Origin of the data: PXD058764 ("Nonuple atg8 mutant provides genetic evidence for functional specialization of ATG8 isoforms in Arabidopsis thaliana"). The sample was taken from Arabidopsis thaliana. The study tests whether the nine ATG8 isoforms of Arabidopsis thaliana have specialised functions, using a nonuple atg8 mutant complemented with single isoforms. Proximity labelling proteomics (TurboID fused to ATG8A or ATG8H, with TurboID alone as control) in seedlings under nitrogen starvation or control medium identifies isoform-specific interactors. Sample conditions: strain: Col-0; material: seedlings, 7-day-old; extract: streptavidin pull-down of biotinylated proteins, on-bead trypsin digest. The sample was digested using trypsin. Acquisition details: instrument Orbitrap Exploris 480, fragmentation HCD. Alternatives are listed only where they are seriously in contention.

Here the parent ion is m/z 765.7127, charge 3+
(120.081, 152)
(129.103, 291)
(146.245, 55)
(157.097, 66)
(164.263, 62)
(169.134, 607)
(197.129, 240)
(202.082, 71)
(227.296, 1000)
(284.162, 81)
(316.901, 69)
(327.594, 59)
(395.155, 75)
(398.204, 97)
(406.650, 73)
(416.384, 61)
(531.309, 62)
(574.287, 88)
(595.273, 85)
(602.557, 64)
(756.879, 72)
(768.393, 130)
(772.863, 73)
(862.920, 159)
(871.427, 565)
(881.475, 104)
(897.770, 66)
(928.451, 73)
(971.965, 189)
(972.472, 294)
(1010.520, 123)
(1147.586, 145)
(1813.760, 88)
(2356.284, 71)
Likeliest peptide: GVPVSNPN(+0.98)GPLDHELFLLC(+45.99)AR (favoured, 80%); none of these (outside chance, 20%)
Fragment matches:
m/z 169.134: VP-CO internal
m/z 871.427: y15^2
m/z 972.472: y17^2 13C
m/z 129.103: a2
m/z 197.129: VP internal
m/z 971.965: y17^2
m/z 862.920: y15-NH3^2
m/z 120.081: imm. F
m/z 1147.586: y9
m/z 768.393: y6
m/z 1010.520: y8
m/z 881.475: y7
m/z 398.204: PVSN internal
m/z 574.287: y9^2
m/z 595.273: PN(+0.98)GPLD internal
m/z 284.162: PVS internal
m/z 395.155: y3
m/z 928.451: y16^2
m/z 756.879: y13-NH3^2
m/z 202.082: SN internal
m/z 157.097: b2